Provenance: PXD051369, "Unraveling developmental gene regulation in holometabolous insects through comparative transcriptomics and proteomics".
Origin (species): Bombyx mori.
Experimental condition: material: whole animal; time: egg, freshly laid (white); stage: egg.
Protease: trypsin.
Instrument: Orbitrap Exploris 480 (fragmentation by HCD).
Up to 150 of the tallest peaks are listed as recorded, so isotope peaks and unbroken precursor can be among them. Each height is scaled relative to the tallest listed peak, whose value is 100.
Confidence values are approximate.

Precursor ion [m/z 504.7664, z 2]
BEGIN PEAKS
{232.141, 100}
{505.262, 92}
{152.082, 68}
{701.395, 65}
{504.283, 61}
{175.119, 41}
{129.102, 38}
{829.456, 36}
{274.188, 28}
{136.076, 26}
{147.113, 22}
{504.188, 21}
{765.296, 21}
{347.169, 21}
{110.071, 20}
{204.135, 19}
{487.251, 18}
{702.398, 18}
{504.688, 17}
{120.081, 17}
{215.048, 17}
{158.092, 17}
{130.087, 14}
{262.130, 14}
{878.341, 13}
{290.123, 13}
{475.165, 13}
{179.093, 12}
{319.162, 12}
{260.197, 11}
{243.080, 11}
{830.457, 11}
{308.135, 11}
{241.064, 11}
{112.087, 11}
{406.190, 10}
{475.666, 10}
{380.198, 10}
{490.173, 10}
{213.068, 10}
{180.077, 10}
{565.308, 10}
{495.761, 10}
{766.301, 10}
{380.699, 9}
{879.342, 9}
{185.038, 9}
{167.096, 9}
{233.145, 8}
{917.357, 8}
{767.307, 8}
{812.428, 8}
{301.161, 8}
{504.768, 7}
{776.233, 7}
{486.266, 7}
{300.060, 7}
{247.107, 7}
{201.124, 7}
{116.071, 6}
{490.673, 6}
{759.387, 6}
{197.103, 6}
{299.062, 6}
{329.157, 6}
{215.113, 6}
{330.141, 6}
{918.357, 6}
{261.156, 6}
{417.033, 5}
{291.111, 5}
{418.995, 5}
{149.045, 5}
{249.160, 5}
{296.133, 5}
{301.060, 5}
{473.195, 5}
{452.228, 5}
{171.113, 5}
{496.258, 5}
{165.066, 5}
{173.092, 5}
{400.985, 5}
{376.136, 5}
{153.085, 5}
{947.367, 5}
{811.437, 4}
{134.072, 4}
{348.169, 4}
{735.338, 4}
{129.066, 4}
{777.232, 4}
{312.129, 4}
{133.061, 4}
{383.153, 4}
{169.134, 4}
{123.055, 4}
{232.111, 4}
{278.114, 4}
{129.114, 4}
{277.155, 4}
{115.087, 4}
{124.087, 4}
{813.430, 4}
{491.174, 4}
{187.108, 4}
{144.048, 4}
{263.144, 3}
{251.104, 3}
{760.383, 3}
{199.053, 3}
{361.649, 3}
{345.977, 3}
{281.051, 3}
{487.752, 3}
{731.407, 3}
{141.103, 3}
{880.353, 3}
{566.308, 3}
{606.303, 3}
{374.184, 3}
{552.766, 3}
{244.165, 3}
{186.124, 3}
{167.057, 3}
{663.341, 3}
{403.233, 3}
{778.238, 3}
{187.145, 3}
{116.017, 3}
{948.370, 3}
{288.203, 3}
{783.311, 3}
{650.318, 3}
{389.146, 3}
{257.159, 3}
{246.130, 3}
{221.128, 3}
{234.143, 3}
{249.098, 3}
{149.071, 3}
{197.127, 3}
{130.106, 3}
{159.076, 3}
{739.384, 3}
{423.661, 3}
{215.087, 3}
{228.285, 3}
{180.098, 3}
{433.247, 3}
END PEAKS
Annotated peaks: 110.071 (immonium H); 112.087 (immonium R-17); 129.114 (immonium R); 152.082 (a1); 153.085 (a1 13C); 158.092 (y1-17); 175.119 (y1); 180.077 (b1); 247.107 (b5^2); 257.159 (y2-17); 274.188 (y2); 290.123 (b2-18); 291.111 (b2-17); 308.135 (b2); 403.233 (y3); 495.761 (prec-18^2); 496.258 (prec-18^2 13C); 504.768 (prec^2); 606.303 (b6); 701.395 (y7); 702.398 (y7 13C); 735.338 (b7); 811.437 (y8-18); 812.428 (y8-17); 813.430 (y8-17 13C); 829.456 (y8); 830.457 (y8 13C)
Potential peptides: {"[Acetyl]-HQGGALEVR": 0.85}
Molecular formula: C42H69N15O14 | Mass error: +3.4 ppm | Share of listed intensity explained: 28% | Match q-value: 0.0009 | Source protein: Ecdysteroid 22-phosphate (eck, Q0PCR8) | Taxon: Bombyx mori | Observed mass: 1007.518 Da | Stretches of unproven order: G3-A5